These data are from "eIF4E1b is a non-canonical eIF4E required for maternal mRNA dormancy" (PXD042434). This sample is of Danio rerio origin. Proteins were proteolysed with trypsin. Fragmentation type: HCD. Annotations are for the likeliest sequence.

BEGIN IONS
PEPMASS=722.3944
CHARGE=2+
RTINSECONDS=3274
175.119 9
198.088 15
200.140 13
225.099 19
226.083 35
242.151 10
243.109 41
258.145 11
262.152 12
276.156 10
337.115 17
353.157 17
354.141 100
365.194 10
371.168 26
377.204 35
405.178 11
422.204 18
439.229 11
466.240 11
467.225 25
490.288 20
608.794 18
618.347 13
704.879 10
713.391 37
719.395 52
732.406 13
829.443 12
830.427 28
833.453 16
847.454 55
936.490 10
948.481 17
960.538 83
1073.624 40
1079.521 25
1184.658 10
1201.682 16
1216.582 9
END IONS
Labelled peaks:
  276.156 y2
  377.204 y3
  490.288 y4
  618.347 y5
  719.395 y6
  847.454 y7
  960.538 y8
  1073.624 y9
  1201.682 y10
  243.109 b2
  371.168 b3
  258.145 y2-H2O
  829.443 y7-H2O
  830.427 y7-NH3
  1184.658 y10-NH3
  225.099 b2-H2O
  226.083 b2-NH3
  353.157 b3-H2O
  354.141 b3-NH3
  466.240 b4-H2O
  467.225 b4-NH3
  936.490 b8-H2O
  713.391 precursor-H2O²⁺
  242.151 internal-QL
Rank 1: QNQLLQTQLTEK - 0.99
Modifications: none | Molecular formula: C61H106N18O22 | Calculated monoisotopic mass: 1442.7729 Da | Precursor error: +0.9 ppm | Explained intensity: 76% | Cleavages seen: 9 of 11 | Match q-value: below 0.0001 | Protein: General vesicular transport factor p115 (uso1, Q7ZW40) | Location: 754-765 | Protein's organism: Danio rerio | Observed mass: 1442.774 Da | Order not fixed by the main ion series: Q1-N2, E11-K12